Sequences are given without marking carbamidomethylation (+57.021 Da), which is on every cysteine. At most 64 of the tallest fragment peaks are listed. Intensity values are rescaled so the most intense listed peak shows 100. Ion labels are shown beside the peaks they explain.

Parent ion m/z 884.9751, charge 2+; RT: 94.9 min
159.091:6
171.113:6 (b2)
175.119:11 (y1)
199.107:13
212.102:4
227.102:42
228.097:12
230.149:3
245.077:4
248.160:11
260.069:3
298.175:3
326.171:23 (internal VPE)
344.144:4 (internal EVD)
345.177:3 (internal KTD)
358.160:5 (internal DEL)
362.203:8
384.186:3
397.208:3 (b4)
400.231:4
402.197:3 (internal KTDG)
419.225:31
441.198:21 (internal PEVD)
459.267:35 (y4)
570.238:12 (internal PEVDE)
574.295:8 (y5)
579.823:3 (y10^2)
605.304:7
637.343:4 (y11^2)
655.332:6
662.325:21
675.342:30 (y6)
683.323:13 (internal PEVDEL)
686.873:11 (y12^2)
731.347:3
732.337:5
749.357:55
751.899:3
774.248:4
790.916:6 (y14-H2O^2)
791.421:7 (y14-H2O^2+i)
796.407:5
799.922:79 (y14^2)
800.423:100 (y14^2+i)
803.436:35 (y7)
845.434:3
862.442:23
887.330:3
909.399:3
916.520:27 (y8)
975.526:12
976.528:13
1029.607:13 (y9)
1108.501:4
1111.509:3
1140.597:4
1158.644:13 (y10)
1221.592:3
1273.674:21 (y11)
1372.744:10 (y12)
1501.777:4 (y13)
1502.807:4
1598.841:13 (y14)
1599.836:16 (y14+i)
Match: AVPEVDELLKTDGNIR [0.99]
Elemental formula: C76H129N21O27; Mass error: -0.6 ppm; From protein: 27 kDa outer membrane protein, putative (SPO2591, Q5LQA2); Taxon: Ruegeria pomeroyi; Observed mass: 1767.936 Da

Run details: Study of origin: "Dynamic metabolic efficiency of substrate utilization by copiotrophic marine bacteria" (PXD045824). The study's record names Alteromonas macleodii and Ruegeria pomeroyi DSS-3. The sample: strain: DSS-3; material: cells; medium: glucose + acetate. Digestion of the proteins employed trypsin. MS/MS acquired on Orbitrap Fusion.